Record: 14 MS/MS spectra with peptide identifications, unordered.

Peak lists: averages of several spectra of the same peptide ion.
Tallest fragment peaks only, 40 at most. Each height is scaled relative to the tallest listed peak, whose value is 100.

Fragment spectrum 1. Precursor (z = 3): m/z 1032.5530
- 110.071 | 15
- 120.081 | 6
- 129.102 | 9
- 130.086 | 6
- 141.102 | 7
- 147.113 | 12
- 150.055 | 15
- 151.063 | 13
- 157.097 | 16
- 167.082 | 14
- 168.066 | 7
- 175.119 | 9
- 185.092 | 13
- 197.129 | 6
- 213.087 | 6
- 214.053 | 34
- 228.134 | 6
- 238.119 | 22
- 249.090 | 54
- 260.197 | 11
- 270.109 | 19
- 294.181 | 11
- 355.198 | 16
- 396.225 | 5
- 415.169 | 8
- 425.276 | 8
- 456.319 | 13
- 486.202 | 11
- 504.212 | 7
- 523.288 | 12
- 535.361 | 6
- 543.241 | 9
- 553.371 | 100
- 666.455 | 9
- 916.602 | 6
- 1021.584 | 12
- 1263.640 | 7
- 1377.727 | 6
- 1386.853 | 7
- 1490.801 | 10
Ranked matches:
1) TM[+15.9949]PSAPAPDGLPSETQIAQSLAHLLPPVLK [90%]
Chemical formula: C138H227N35O43S | Theoretical neutral mass: 3094.6373 Da | Order not fixed by the main ion series: T1-M2, P3-A5, P6-L11, P12-I17, A18-A22, H23-L24, P27-V28
What each peak is: 110.071 -> imm H, 129.102 -> y1-H2O, 130.086 -> y1-NH3, 147.113 -> y1, 185.092 -> b2-CH4SO, 197.129 -> internal PV, 213.087 -> internal PD, 249.090 -> b2, 260.197 -> y2, 270.109 -> internal PDG, 294.181 -> internal PPV, 355.198 -> internal GLPS, 415.169 -> b4-H2O, 456.319 -> y4, 486.202 -> b5-H2O, 504.212 -> b5, 543.241 -> internal PSETQ, 553.371 -> y5, 666.455 -> y6, 916.602 -> y8, 1021.584 -> y19(2+), 1263.640 -> b25-NH3(2+), 1386.853 -> y13

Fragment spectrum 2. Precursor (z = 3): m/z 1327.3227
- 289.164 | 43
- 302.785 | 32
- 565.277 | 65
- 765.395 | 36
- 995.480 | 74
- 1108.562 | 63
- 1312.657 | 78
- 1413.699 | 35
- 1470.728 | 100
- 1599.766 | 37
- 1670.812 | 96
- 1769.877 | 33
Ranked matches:
1) TAPHPAFPTDM[+15.9949]QAQFTLLNLVAEGTGFITETVFENR [90%]
Chemical formula: C179H271N45O56S | Theoretical neutral mass: 3978.9462 Da | Order not fixed by the main ion series: T1-L20, G26-F27, T29-E30, T31-V32, F33-E34, N35-R36
What each peak is: 289.164 -> y2, 565.277 -> y4, 765.395 -> y6, 995.480 -> y8, 1108.562 -> y9, 1312.657 -> y11, 1413.699 -> y12, 1470.728 -> y13, 1599.766 -> y14, 1670.812 -> y15, 1769.877 -> y16

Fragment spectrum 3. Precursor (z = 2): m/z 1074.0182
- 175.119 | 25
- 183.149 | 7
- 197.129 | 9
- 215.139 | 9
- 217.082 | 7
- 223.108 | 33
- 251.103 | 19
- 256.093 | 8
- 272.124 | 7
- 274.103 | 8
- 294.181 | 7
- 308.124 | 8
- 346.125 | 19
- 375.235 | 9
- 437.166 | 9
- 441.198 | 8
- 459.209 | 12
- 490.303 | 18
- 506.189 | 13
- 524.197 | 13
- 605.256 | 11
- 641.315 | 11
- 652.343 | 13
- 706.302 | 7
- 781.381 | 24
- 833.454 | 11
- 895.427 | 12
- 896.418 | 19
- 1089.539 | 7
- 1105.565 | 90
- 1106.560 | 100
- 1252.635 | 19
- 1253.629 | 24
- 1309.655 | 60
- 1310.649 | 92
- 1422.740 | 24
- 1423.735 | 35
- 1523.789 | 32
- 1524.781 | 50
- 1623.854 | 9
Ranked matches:
1) SYGTDVTLGFPIN[+0.9840]EYNSLR [99%]
Chemical formula: C96H143N23O33 | Theoretical neutral mass: 2146.0219 Da | Order not fixed by the main ion series: S1-Y2, T4-D5, P11-I12, Y15-N16, S17-L18
What each peak is: 175.119 -> y1, 197.129 -> internal TL-H2O, 215.139 -> internal TL, 217.082 -> internal TD, 223.108 -> a2, 251.103 -> b2, 256.093 -> internal GTD-H2O, 274.103 -> internal GTD, 308.124 -> b3, 375.235 -> y3, 437.166 -> internal YGTD, 506.189 -> b5-H2O, 524.197 -> b5, 605.256 -> b6-H2O, 652.343 -> y5, 706.302 -> b7-H2O, 781.381 -> y6, 896.418 -> y7, 1089.539 -> y9-NH3, 1106.560 -> y9, 1253.629 -> y10, 1310.649 -> y11, 1423.735 -> y12, 1524.781 -> y13, 1623.854 -> y14

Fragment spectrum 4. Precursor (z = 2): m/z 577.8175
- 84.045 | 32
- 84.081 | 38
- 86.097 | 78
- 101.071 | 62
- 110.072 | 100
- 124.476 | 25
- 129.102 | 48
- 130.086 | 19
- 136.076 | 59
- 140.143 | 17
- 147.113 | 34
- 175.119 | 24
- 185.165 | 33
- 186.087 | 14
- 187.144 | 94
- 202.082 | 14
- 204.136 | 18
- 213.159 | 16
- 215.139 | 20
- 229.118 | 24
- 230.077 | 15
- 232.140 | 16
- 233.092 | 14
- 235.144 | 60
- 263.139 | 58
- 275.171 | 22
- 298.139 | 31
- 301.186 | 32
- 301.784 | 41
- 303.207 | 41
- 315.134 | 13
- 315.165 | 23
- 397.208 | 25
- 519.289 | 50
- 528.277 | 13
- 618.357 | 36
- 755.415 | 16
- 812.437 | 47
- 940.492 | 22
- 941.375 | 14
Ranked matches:
1) TLQGHVSSIGR [99%]
Chemical formula: C48H83N17O16 | Theoretical neutral mass: 1153.6204 Da | Order not fixed by the main ion series: T1-L2, S7-I9
What each peak is: 84.045 -> imm Q-NH3, 86.097 -> imm L/I, 101.071 -> imm Q, 110.072 -> imm H, 175.119 -> y1, 187.144 -> a2, 215.139 -> b2, 232.140 -> y2, 519.289 -> y5, 618.357 -> y6, 755.415 -> y7, 812.437 -> y8, 940.492 -> y9

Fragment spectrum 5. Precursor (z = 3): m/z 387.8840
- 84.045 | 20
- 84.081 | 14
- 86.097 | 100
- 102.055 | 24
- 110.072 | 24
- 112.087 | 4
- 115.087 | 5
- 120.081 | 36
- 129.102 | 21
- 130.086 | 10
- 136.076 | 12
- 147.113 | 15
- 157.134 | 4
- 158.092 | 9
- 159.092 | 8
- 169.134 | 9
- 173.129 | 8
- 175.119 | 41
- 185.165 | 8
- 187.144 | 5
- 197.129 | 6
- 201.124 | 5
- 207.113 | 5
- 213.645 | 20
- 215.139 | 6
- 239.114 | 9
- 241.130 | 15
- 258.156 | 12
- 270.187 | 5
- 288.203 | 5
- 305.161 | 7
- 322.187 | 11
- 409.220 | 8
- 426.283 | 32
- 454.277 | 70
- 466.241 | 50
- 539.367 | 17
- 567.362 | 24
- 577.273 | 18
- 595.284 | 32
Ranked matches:
1) TRPVLEGSFR [99%]
Chemical formula: C51H84N16O15 | Theoretical neutral mass: 1160.6302 Da | Order not fixed by the main ion series: T1-R2, P3-V4
What each peak is: 84.045 -> imm E-H2O, 86.097 -> imm L/I, 102.055 -> imm E, 112.087 -> imm R-NH3, 120.081 -> imm F, 158.092 -> y1-NH3, 169.134 -> internal PV-CO, 175.119 -> y1, 197.129 -> internal PV, 241.130 -> b2-NH3, 258.156 -> b2, 305.161 -> y2-NH3, 322.187 -> y2, 409.220 -> y3, 426.283 -> a4, 454.277 -> b4, 466.241 -> y4, 539.367 -> a5, 567.362 -> b5, 577.273 -> y5-H2O, 595.284 -> y5

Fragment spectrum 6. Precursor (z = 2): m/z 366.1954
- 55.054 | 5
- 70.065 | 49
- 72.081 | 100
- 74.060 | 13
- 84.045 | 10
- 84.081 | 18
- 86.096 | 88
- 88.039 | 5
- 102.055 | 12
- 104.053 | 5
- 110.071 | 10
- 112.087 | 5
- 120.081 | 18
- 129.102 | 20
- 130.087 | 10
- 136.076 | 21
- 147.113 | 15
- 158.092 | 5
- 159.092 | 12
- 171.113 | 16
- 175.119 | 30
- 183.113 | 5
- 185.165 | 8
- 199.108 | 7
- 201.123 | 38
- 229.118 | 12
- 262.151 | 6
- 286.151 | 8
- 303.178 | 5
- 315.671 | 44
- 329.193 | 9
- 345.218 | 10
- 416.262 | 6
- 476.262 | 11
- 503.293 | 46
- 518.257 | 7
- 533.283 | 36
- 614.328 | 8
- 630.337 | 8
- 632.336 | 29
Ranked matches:
1) TPGFGPR [99%]
Chemical formula: C33H50N10O9 | Theoretical neutral mass: 730.3762 Da | Order not fixed by the main ion series: G5-P6
What each peak is: 70.065 -> imm P, 74.060 -> a1, 112.087 -> imm R-NH3, 120.081 -> imm F, 158.092 -> y1-NH3, 171.113 -> a2, 175.119 -> y1, 199.108 -> b2, 315.671 -> y6(2+), 329.193 -> y3, 476.262 -> y4, 533.283 -> y5, 630.337 -> y6

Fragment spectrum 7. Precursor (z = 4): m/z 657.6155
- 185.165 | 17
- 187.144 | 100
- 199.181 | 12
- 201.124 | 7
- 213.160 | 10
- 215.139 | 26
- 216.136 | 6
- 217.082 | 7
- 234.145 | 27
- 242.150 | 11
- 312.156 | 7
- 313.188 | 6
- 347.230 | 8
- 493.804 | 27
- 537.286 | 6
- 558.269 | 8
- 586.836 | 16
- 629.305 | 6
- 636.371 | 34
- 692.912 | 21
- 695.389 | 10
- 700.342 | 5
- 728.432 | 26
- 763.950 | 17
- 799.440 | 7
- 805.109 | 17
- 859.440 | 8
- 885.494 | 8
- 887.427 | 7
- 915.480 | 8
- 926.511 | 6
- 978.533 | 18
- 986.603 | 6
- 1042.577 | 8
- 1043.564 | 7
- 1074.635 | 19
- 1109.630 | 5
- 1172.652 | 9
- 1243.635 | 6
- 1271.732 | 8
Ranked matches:
1) TLDTIKGEGWAAIVADLRGEALLSK [99%]
Chemical formula: C117H195N31O37 | Theoretical neutral mass: 2626.4330 Da | Order not fixed by the main ion series: T1-L2, D3-I5, G7-E8, A15-D16, L17-L22, S24-K25
What each peak is: 185.165 -> internal IV-CO, 187.144 -> a2, 201.124 -> internal LS, 213.160 -> internal IV, 215.139 -> b2, 216.136 -> y2-H2O, 217.082 -> internal DT, 234.145 -> y2, 312.156 -> b3-H2O, 347.230 -> y3, 493.804 -> y9(2+), 586.836 -> y11(2+), 636.371 -> y12(2+), 692.912 -> y13(2+), 695.389 -> y20(3+), 728.432 -> y14(2+), 763.950 -> y15(2+), 805.109 -> y23(3+), 885.494 -> y17(2+), 915.480 -> b9, 978.533 -> y19(2+), 986.603 -> y9, 1042.577 -> y20(2+), 1243.635 -> b12, 1271.732 -> y12

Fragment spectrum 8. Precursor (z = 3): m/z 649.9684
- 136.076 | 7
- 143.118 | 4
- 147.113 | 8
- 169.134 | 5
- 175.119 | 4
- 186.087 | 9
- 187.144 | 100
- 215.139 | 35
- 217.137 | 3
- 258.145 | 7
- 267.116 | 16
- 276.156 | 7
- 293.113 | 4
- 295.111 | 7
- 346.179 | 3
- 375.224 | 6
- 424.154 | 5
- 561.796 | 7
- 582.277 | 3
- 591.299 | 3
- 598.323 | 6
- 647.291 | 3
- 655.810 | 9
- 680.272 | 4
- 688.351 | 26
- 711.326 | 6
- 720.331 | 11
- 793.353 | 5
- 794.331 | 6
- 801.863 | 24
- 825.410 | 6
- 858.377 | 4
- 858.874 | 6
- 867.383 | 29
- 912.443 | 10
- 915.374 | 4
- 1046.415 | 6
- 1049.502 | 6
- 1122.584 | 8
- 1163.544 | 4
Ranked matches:
1) TLMYEFNHSHPSEVEK [99%]
Chemical formula: C86H126N22O28S | Theoretical neutral mass: 1946.8833 Da | Order not fixed by the main ion series: T1-L2, S12-E13
What each peak is: 136.076 -> imm Y, 147.113 -> y1, 187.144 -> a2, 215.139 -> b2, 258.145 -> y2-H2O, 267.116 -> internal MY-CO, 276.156 -> y2, 293.113 -> internal YE, 295.111 -> internal MY, 346.179 -> b3, 375.224 -> y3, 424.154 -> internal MYE, 582.277 -> y10(2+), 591.299 -> y5, 647.291 -> y11-NH3(2+), 655.810 -> y11(2+), 688.351 -> y6, 711.326 -> y12-H2O(2+), 720.331 -> y12(2+), 793.353 -> y13-NH3(2+), 801.863 -> y13(2+), 825.410 -> y7, 858.377 -> y14-H2O(2+), 858.874 -> y14-NH3(2+), 867.383 -> y14(2+), 912.443 -> y8, 1049.502 -> y9, 1163.544 -> y10

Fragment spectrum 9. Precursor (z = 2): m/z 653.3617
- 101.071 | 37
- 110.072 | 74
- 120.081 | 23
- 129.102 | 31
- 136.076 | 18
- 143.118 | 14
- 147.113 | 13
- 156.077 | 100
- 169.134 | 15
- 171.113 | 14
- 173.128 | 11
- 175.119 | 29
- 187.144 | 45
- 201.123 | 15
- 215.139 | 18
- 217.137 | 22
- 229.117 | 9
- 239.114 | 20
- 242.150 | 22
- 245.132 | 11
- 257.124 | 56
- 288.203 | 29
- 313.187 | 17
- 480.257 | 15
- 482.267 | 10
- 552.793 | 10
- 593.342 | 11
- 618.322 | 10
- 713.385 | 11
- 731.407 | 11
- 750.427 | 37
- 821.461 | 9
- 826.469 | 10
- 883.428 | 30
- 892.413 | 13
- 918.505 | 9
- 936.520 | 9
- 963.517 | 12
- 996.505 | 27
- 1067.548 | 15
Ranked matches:
1) TLQHIETLITH [99%]
Chemical formula: C58H96N16O18 | Theoretical neutral mass: 1304.7089 Da | Order not fixed by the main ion series: T1-L2, E6-L8
What each peak is: 101.071 -> imm Q, 110.072 -> imm H, 156.077 -> y1, 187.144 -> a2, 215.139 -> b2, 239.114 -> y2-H2O, 242.150 -> internal LQ, 257.124 -> y2, 480.257 -> b4, 482.267 -> y8(2+), 593.342 -> b5, 713.385 -> y6, 826.469 -> y7, 918.505 -> b8-H2O, 936.520 -> b8

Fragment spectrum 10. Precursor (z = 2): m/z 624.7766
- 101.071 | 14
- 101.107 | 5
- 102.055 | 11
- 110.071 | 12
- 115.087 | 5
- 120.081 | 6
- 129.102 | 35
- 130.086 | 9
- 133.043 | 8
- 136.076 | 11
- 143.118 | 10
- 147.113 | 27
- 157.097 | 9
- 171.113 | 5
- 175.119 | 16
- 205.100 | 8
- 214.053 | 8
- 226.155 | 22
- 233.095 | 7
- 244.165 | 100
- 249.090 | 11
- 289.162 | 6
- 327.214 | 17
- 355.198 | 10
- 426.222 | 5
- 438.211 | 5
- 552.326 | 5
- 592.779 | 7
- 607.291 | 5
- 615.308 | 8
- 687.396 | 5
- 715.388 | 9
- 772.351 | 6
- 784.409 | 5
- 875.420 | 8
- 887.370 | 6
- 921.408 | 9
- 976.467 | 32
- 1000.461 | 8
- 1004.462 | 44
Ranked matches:
1) TM[+15.9949]LDTMNHGGR [90%]
Chemical formula: C48H81N17O18S2 | Theoretical neutral mass: 1247.5387 Da | Order not fixed by the main ion series: T1-M2, T5-N7
What each peak is: 110.071 -> imm H, 175.119 -> y1, 249.090 -> b2, 289.162 -> y3, 426.222 -> y4, 592.779 -> p-CH4SO(2+), 772.351 -> y7, 887.370 -> y8, 1000.461 -> y9

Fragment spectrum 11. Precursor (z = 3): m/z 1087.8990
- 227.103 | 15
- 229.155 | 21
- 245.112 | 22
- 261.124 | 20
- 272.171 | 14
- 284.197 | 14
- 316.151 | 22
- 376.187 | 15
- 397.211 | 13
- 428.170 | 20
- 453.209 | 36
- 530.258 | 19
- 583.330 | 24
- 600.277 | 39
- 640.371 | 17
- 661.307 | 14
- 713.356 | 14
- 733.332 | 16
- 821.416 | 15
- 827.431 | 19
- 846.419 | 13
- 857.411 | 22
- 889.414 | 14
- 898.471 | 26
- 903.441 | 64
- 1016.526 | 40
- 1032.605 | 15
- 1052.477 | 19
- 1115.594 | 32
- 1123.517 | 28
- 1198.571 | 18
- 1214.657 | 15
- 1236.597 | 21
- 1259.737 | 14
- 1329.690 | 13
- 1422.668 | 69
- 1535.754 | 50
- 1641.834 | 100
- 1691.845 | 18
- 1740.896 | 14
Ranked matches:
1) STNNILSPANGEPIIVPSQDVVLGLYYMTR [90%]
Chemical formula: C145H233N37O46S | Theoretical neutral mass: 3260.6751 Da | Order not fixed by the main ion series: S1-I5, L6-P8, N10-E12, P13-I15, P17-Q19, Y26-R30
What each peak is: 227.103 -> internal EP, 284.197 -> internal LGL, 397.211 -> internal GEPI, 530.258 -> b5, 733.332 -> y5, 821.416 -> y14(2+), 827.431 -> b8, 846.419 -> y6, 898.471 -> b9, 903.441 -> y7, 1016.526 -> y8, 1115.594 -> y9, 1198.571 -> b12, 1214.657 -> y10, 1329.690 -> y11, 1641.834 -> y14, 1740.896 -> y15

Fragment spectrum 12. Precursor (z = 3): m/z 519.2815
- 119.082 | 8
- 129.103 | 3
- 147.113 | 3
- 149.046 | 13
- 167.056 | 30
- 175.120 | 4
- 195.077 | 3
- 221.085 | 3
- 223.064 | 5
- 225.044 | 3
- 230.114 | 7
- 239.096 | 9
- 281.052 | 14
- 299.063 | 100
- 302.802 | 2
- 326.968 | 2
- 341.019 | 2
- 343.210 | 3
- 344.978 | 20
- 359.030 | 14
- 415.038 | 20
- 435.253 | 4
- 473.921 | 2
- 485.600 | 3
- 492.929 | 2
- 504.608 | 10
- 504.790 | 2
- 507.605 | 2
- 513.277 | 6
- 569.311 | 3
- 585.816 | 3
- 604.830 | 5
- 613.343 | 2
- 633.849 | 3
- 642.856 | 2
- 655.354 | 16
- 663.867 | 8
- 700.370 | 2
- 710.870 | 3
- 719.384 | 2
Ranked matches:
1) TQTAERPATTRPAR [90%]
Chemical formula: C63H110N24O22 | Theoretical neutral mass: 1554.8227 Da | Order not fixed by the main ion series: A4-R6, P7-R11, P12-A13
What each peak is: 175.120 -> y1, 230.114 -> b2, 343.210 -> y3, 435.253 -> y8(2+), 485.600 -> y13(3+), 504.790 -> y9-NH3(2+), 513.277 -> p-H2O(3+), 569.311 -> y10-NH3(2+), 604.830 -> y11-NH3(2+), 613.343 -> y11(2+), 655.354 -> y12-NH3(2+), 663.867 -> y12(2+), 719.384 -> y13-NH3(2+)

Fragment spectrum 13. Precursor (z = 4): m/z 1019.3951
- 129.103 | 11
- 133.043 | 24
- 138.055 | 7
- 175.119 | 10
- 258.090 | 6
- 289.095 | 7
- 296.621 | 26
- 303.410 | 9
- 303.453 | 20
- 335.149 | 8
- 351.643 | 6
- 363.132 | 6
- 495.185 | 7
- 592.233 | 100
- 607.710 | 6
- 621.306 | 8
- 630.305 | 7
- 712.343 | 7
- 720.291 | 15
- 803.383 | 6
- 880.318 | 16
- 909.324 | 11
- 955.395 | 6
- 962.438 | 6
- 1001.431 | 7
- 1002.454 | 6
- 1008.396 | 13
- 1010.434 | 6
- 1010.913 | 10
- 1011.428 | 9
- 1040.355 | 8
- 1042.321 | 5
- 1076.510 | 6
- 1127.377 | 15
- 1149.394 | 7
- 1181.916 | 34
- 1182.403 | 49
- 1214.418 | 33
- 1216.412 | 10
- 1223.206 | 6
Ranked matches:
1) TTC[+57.0215]WKPTTVTTC[+57.0215]SSTPC[+57.0215]C[+57.0215]QPSC[+57.0215]C[+57.0215]VSSC[+57.0215]C[+57.0215]QPC[+57.0215]C[+57.0215]R [90%]
Chemical formula: C156H252N50O58S10 | Theoretical neutral mass: 4073.5514 Da | Order not fixed by the main ion series: T1-C3, W4-T15, P16-Q19, P20-V24
What each peak is: 133.043 -> imm C(cam), 175.119 -> y1, 258.090 -> internal PC[+57.0215], 289.095 -> internal C[+57.0215]Q, 296.621 -> y4(2+), 335.149 -> y2, 363.132 -> b3, 495.185 -> y3, 592.233 -> y4, 607.710 -> y9(2+), 630.305 -> b11-H2O(2+), 720.291 -> y5, 880.318 -> y6, 909.324 -> y14(2+), 1040.355 -> y7, 1127.377 -> y8, 1181.916 -> y18(2+), 1182.403 -> y18(2+) isotope, 1214.418 -> y9

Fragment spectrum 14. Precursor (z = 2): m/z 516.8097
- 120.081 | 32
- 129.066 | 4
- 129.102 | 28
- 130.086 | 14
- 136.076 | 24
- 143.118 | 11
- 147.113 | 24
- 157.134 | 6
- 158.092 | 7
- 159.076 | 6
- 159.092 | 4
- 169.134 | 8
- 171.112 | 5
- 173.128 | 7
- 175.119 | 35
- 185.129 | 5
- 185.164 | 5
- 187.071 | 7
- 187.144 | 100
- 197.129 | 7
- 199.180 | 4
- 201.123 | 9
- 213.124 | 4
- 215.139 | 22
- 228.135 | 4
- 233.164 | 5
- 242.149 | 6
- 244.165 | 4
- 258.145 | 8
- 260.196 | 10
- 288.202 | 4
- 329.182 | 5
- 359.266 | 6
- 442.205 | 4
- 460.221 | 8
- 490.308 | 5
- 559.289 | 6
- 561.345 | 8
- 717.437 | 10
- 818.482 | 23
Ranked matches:
1) TLTGVAMVLK [99%]
Chemical formula: C46H85N11O13S | Theoretical neutral mass: 1031.6049 Da | Order not fixed by the main ion series: T1-L2, G4-V5
What each peak is: 129.102 -> y1-H2O, 130.086 -> y1-NH3, 143.118 -> internal VA-CO, 147.113 -> y1, 159.076 -> internal TG, 171.112 -> internal VA, 187.144 -> a2, 197.129 -> b2-H2O, 215.139 -> b2, 228.135 -> internal GVA, 258.145 -> internal TGV, 260.196 -> y2, 329.182 -> internal TGVA, 359.266 -> y3, 490.308 -> y4, 561.345 -> y5, 717.437 -> y7, 818.482 -> y8

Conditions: Material from Escherichia coli was analysed. Peptide fragmentation: HCD.